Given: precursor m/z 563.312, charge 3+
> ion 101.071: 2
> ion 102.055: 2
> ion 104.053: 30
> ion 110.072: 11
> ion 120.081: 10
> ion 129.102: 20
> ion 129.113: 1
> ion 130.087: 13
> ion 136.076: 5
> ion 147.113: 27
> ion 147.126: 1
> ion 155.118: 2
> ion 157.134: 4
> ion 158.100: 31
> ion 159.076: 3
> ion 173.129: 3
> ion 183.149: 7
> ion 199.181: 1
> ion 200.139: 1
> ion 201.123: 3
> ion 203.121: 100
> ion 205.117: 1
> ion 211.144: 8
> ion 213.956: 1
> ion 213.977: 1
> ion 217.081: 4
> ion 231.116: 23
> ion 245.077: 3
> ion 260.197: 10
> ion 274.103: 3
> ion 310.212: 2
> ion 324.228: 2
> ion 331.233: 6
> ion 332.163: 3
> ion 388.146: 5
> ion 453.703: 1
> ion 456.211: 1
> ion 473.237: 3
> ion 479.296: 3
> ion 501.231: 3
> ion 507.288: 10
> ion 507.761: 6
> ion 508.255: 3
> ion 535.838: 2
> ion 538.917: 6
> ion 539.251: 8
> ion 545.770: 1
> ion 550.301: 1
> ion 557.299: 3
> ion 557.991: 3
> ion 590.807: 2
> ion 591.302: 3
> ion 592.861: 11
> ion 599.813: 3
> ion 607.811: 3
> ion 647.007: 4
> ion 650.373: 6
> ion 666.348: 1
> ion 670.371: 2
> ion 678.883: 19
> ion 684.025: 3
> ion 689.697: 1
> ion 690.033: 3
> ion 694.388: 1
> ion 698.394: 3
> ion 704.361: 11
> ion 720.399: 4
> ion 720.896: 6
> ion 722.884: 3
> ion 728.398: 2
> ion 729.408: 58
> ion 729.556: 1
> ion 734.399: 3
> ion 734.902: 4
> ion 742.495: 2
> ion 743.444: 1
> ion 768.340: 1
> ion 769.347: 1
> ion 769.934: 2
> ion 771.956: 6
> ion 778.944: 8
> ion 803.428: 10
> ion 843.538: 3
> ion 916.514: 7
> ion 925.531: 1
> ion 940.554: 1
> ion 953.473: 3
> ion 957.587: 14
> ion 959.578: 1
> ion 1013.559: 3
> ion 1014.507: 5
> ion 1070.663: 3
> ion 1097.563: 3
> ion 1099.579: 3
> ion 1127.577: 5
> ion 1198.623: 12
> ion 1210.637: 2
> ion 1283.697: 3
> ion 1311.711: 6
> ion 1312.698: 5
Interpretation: MVTGDNINTARAIAIK
Reliability: high
Mods: none
Cleavages seen: 12 of 15
Protein: Plasma membrane calcium-transporting ATPase 2 (Atp2b2, Q9R0K7)
Species: Mus musculus
Observed mass: 1686.914 Da
Fragment assignments: 104.053 imm(M) | 129.102 y1-H2O | 129.113 imm(R) | 130.087 y1-NH3 | 147.113 y1 | 159.076 internal-TG | 173.129 internal-VT-CO | 201.123 internal-VT | 203.121 a2 | 231.116 b2 | 260.197 y2 | 274.103 internal-TGD | 331.233 y3 | 332.163 b3 | 388.146 internal-TGDN | 479.296 y9++ | 535.838 y10++ | 592.861 y11++ | 650.373 y12++ | 670.371 y13-NH3++ | 678.883 y13++ | 720.399 y14-H2O++ | 720.896 y14-NH3++ | 729.408 y14++ | 742.495 y7 | 769.934 y15-H2O++ | 778.944 y15++ | 843.538 y8 | 940.554 y9-NH3 | 957.587 y9 | 1070.663 y10

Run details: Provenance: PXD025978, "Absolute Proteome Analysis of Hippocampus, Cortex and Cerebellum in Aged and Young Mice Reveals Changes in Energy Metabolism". organism=Mus musculus. Experimental condition: strain: C57BL/10J; extract: SDS lysate, MED FASP LysC and trypsin digest. Digestion enzyme: trypsin. These are HCD spectra acquired on Q Exactive HF.